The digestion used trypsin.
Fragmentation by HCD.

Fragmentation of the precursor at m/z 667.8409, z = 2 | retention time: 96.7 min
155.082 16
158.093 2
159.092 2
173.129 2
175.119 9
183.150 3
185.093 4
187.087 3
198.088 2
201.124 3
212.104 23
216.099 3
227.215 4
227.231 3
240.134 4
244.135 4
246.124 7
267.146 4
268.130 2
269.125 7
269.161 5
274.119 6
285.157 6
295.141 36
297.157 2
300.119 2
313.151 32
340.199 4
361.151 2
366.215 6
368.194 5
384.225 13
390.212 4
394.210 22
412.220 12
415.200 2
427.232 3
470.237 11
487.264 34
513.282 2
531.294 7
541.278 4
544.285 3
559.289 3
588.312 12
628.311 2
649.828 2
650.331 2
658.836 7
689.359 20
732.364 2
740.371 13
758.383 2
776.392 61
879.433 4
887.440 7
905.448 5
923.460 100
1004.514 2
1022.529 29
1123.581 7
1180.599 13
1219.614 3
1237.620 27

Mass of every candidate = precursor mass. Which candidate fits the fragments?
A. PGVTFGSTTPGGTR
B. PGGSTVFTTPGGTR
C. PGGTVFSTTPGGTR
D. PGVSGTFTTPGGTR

C, i.e. PGGTVFSTTPGGTR. How many b and y ions match? 11 for A, 10 for B, 16 for C and 9 for D.

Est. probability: 99%
Interpreted peaks: 155.082 is b2, 158.093 is y1-17, 173.129 is int TV-28, 175.119 is y1, 198.088 is int GGT-18, 201.124 is int TV, 212.104 is b3, 216.099 is int GGT, 285.157 is a4, 295.141 is b4-18, 313.151 is b4, 384.225 is a5, 390.212 is y4, 394.210 is b5-18, 412.220 is b5, 470.237 is y5-17, 487.264 is y5, 531.294 is a6, 541.278 is b6-18, 559.289 is b6, 588.312 is y6, 628.311 is b7-18, 658.836 is parent-18^2+, 689.359 is y7, 758.383 is y8-18, 776.392 is y8, 905.448 is y9-18, 923.460 is y9, 1004.514 is y10-18, 1022.529 is y10, 1123.581 is y11, 1180.599 is y12, 1219.614 is y13-18, 1237.620 is y13